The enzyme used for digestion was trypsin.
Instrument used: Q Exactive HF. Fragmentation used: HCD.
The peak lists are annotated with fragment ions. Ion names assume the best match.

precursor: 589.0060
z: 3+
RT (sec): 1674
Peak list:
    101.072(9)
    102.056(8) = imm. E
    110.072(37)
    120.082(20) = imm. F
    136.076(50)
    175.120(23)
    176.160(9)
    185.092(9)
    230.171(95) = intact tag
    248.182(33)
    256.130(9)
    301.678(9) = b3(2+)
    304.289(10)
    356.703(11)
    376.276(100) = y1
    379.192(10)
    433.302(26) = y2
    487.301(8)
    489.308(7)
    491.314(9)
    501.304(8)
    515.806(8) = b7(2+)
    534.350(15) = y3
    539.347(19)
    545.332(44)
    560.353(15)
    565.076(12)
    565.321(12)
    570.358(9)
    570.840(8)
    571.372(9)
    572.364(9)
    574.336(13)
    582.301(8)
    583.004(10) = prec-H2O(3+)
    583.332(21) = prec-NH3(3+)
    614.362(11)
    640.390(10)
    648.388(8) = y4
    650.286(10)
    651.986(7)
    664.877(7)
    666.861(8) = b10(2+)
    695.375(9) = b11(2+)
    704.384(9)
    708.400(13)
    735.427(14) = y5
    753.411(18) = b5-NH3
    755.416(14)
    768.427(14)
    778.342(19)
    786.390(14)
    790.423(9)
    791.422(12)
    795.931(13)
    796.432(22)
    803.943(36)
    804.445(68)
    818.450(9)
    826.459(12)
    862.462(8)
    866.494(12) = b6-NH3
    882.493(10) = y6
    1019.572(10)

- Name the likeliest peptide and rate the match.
  (+229.16)-SERPALFSNTGK(+229.16) 0.99

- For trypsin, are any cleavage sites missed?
  There are none.